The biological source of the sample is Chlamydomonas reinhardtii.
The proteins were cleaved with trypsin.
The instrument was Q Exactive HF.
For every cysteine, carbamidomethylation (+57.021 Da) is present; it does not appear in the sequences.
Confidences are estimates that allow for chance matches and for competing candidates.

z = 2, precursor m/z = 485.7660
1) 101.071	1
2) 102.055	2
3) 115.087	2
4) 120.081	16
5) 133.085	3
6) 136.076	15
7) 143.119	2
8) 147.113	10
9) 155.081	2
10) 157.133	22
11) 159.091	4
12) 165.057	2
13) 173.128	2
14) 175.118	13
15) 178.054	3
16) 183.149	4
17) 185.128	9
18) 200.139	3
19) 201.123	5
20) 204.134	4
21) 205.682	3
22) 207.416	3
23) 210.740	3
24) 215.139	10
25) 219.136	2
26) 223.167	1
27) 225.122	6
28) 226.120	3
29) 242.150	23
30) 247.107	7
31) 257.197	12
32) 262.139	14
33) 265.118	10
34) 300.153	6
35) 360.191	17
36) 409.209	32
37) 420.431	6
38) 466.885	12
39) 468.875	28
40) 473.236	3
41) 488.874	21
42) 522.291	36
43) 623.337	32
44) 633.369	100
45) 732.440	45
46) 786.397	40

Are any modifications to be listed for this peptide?
None to report.

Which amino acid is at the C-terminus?
K = lysine.

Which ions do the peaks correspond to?
immonium F: 120.081
immonium Y: 136.076
y(1): 147.113
a(2): 157.133
b(2): 185.128
y(2): 262.139
y(3): 409.209
y(4): 522.291
y(5): 623.337
y(6): 786.397

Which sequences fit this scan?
{"ALYTLFDK": "firm"}

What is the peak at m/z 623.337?
It is y(5) at m/z 623.337: the last 5 residues (TLFDK), charge 1+.

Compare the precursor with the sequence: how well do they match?
The theoretical value, m/z 485.7658, yields a relative error of +0.3 ppm.